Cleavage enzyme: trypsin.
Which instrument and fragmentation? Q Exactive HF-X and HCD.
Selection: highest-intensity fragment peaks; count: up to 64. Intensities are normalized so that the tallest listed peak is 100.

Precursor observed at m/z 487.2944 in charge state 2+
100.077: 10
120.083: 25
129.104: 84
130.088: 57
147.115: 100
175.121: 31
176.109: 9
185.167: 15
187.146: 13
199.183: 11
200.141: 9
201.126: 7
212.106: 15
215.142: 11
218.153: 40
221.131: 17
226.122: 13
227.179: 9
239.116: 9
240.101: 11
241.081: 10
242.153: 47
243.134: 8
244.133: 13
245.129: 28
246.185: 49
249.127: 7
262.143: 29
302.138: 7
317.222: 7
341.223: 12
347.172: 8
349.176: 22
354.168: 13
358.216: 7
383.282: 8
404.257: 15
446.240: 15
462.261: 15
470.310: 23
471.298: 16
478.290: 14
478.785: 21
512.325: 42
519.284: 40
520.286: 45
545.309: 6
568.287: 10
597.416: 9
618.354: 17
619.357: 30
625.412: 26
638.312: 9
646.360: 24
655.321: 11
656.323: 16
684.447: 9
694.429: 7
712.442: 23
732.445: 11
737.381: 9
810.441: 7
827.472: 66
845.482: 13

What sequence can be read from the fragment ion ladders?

The neutral mass is 972.574 Da for the 2+ precursor at m/z 487.2944.

With water plus a proton (19.018) as the starting point, the y ladder from the C-terminus reads:
y1 147.115: +128.097 = K
y2 262.143: +115.028 = D
y3 349.176: +87.033 = S
y4 462.261: +113.085 = L/I
Beyond the last y ion, up to the whole peptide (MH+): 511.32 = an open gap

b-ion series, N-terminus onward, starting at 1.007 (a proton):
b(n) 383.282: +382.275 = an open gap
b(n) 512.325: +129.043 = E
b(n) 625.412: +113.087 = L/I
b(n) 712.442: +87.030 = S
b(n) 827.472: +115.030 = D
Step from the last b ion to MH+ less water: 128.10 = K

Combined: <382.275>ELSDK. These steps give only the mass of each gap. Leu and Ile weigh the same, so both are written L.

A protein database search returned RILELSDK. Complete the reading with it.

- RIL: calculated 382.269, observed 382.275
Peptide mass: 972.560 Da (calculated).

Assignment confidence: 99%
Explained peaks:
y1	147.115
y2	262.143
y3	349.176
y4	462.261
b3	383.282
b4	512.325
b5	625.412
b6	712.442
b7	827.472
y1-H2O	129.104
y1-NH3	130.088
y2-H2O	244.133
b6-H2O	694.429
b7-NH3	810.441
a5	597.416
a6	684.447
precursor-H2O^2	478.290
precursor-NH3^2	478.785